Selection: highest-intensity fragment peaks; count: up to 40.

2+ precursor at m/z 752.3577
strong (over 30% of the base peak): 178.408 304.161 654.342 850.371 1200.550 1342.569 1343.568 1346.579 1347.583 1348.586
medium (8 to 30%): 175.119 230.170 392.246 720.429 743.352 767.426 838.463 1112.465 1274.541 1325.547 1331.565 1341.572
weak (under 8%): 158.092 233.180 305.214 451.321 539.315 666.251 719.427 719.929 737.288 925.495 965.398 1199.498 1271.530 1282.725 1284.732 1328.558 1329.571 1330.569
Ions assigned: y1 (175.119), y2 (304.161), y5 (666.251), y6 (737.288), y7 (850.371), y8 (965.398), y9 (1112.465), b1 (392.246), b2 (539.315), b3 (654.342), b4 (767.426), b5 (838.463), b6 (925.495), b8 (1200.550), y1-NH3 (158.092), p-H2O^2 (743.352), intact tag (305.214)
ID: [TMTpro]-SFDLASC[Carbamidomethyl]DER (0.99)
Intensity explained: 45%; Bond coverage: 8 of 9; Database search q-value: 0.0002; Protein: Suppressor of tumorigenicity 14 protein (ST14, Q9Y5Y6); Position in protein: 262-271; Species: Homo sapiens; Neutral mass: 1502.701 Da; Order not fixed by the main ion series: C7-D8

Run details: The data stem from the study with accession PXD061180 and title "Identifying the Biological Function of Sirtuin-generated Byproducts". Sample species: Homo sapiens. Recorded for this sample: strain: HCT116; material: cell lysate; extract: soluble fraction after 48-58 °C heat gradient; multiplexed treatments: water control, O-acetyl-ADP-ribose, ADP-ribose, nicotinamide, NAD, AMP (1 mM each). The enzyme used for digestion was trypsin. How were the spectra acquired? On Orbitrap Fusion Lumos, using HCD.